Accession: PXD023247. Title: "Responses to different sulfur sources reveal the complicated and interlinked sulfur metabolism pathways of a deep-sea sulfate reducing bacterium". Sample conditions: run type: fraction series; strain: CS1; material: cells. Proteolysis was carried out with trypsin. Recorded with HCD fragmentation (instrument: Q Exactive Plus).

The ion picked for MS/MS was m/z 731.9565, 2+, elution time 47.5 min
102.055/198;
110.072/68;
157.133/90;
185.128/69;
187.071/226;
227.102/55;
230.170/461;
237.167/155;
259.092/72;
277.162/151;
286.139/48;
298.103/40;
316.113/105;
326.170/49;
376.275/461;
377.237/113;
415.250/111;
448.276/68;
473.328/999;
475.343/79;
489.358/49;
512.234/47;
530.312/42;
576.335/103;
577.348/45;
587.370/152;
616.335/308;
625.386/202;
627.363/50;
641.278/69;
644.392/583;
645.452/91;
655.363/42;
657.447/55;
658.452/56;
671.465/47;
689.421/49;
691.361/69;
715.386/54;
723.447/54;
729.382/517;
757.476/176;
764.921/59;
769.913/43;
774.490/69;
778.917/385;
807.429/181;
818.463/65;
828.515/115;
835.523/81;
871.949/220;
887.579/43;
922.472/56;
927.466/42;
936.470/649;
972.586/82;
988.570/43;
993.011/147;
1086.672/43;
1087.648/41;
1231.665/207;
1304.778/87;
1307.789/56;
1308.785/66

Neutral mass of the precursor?
Multiplying (m/z − 1.00728) by 2 gives a neutral mass of 1461.898 Da.

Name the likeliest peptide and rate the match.
[+229.1629]-FAQIEGLVK[+229.1629]
Reliability: 0.99

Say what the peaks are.
102.06 Imm-E
230.17 whole tag
376.28 y1+
377.24 b1+
448.28 b2+
475.34 y2+
576.34 b3+
645.45 y4+
689.42 b4+
723.45 precursor-NH3++
757.48 y5-NH3+
774.49 y5+
818.46 b5+
887.58 y6+
988.57 b7+
1086.67 y8+
1087.65 b8+
Probable second peptide in the scan: [+229.1629]-GQPLPLHSGDPEVGEEILAIGNPK[+229.1629] (4+, m/z 732.16): b2+ 415.25, y2+ 473.33, y3+ 587.37, b4+ 625.39, y4+ 644.39, y6+ 828.52, b6+ 835.52, b7+ 972.59, b10+ 1231.67